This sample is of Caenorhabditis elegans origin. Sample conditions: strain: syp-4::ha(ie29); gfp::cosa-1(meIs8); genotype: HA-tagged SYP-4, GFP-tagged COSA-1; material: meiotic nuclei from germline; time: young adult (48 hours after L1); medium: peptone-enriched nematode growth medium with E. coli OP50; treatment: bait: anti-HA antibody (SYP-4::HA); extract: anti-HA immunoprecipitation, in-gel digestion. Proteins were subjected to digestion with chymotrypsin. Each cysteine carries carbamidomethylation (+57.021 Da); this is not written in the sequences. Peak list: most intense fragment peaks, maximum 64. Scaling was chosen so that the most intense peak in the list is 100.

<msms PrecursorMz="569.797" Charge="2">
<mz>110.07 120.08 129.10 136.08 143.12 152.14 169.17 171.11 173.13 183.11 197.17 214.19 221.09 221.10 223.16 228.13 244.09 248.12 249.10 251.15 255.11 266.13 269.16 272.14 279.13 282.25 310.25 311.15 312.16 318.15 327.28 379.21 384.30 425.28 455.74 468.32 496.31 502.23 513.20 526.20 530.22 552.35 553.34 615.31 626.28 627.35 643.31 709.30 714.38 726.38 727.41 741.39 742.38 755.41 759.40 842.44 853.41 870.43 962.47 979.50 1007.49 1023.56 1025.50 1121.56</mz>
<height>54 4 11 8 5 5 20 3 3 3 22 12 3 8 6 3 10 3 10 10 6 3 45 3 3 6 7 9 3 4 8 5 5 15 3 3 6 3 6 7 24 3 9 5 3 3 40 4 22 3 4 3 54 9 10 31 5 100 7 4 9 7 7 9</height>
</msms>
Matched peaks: 110.07 is Imm-H | 228.13 is int(VQ) | 251.15 is y2-H2O+ | 255.11 is b2-NH3+ | 266.13 is int(QH) | 269.16 is y2+ | 272.14 is b2+ | 379.21 is y3-H2O+ | 502.23 is a4+ | 513.20 is b4-NH3+ | 530.22 is b4+ | 615.31 is a5+ | 626.28 is b5-NH3+ | 643.31 is b5+ | 714.38 is a6+ | 742.38 is b6+ | 842.44 is a7+ | 853.41 is b7-NH3+ | 870.43 is b7+ | 979.50 is a8+ | 1007.49 is b8+ | 1023.56 is y8+
What it could be:
* DREEIVQHL | 0.99
PTMs: none
Elemental formula: C48H79N15O17
Calculated monoisotopic mass: 1137.5778 Da
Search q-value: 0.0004
Protein: E3 ubiquitin-protein ligase CHIP (chn-1, G5ECY6)
Protein positions: 211-219
Species: Caenorhabditis elegans
Precursor neutral mass: 1137.579 Da